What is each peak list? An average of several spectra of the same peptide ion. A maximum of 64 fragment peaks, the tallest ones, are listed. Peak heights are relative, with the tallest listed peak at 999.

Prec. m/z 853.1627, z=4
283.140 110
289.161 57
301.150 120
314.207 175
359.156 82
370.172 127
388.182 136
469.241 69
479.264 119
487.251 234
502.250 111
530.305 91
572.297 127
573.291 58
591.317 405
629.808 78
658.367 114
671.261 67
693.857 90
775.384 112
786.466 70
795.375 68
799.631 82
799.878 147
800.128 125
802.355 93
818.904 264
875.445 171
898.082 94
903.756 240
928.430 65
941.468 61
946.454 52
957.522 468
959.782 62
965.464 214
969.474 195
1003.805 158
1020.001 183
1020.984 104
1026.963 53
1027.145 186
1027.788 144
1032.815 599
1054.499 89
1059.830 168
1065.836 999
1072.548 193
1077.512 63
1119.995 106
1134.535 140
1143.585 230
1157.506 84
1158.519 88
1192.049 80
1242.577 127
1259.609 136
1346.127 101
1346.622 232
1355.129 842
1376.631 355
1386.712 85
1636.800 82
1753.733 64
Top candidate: TIVSDGKPQTDNDTGMISYKDAN(+0.98)GNKQQINR
Conf.: secure, 99%
Mods: deamidation on N23; Theoretical neutral mass: 3408.6216 Da; Backbone bonds with an ion: 23 of 30; Taxon: Escherichia coli
Interpreted peaks: y(2) at 289.16, internal DGK at 301.15, b(3) at 314.21, internal VSDG at 359.16, internal SDGK at 388.18, y(8)^2 at 479.26, y(4) at 530.31, y(10)^2 at 572.30, b(6) at 573.29, y(11)^2 at 629.81, y(5) at 658.37, internal PQTDND at 671.26, y(12)^2 at 693.86, y(13)^2 at 775.38, y(29)^4 at 799.63, y(29)^4 iso1 at 799.88, y(29)^4 iso2 at 800.13, y(14)^2 at 818.90, y(15)^2 at 875.45, y(24)^3 at 903.76, y(25)^3 at 946.45, y(8) at 957.52, y(26)^3 at 965.46, y(17)^2 at 969.47, y(27)^3 at 1003.81, y(18)^2 at 1020.00, y(28)^3 at 1032.82, y(29)^3 at 1065.84, y(9) at 1072.55, y(19)^2 at 1077.51, y(20)^2 at 1134.54, y(10) at 1143.59, y(21)^2 at 1192.05, y(22)^2 at 1242.58, y(24)-18^2 at 1346.13, y(24)-17^2 at 1346.62, y(24)^2 at 1355.13, b(26)^2 at 1376.63, y(12) at 1386.71, y(14) at 1636.80

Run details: The material is from Escherichia coli. MS/MS fragmentation: HCD.